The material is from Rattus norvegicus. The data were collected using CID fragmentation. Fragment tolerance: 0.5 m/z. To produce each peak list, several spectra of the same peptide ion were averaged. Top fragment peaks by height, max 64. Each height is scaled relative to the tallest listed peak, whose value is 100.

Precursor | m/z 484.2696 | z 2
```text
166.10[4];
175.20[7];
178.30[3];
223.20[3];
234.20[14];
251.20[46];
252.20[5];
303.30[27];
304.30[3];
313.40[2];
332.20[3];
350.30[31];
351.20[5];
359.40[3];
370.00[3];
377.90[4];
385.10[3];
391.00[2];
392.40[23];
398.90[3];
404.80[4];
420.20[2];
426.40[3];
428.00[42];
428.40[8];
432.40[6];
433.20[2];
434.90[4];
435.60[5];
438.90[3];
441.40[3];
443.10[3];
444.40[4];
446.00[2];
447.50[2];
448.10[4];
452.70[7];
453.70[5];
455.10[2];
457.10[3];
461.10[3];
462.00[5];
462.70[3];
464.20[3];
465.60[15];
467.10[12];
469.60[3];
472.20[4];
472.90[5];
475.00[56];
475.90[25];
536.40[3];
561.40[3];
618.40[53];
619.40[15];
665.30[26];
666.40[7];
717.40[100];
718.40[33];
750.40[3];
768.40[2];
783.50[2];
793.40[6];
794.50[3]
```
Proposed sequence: IHVGEEKR
P(correct): 99%
Close rivals: n/a
Modifications: none; Matched intensity: 70%; Residues whose order the peaks leave open: none
Fragment assignments: {"175.20": "y1", "223.20": "a2", "234.20": "b2-NH3", "251.20": "b2", "303.30": "y2", "332.20": "b3-H2O", "350.30": "b3", "351.20": "b3 M+1", "428.00": "y7²⁺", "432.40": "y3", "433.20": "y3 M+1", "475.00": "parent-H2O²⁺", "536.40": "b5", "561.40": "y4", "618.40": "y5", "619.40": "y5 M+1", "665.30": "b6", "666.40": "b6 M+1", "717.40": "y6", "718.40": "y6 M+1", "793.40": "b7", "794.50": "b7 M+1"}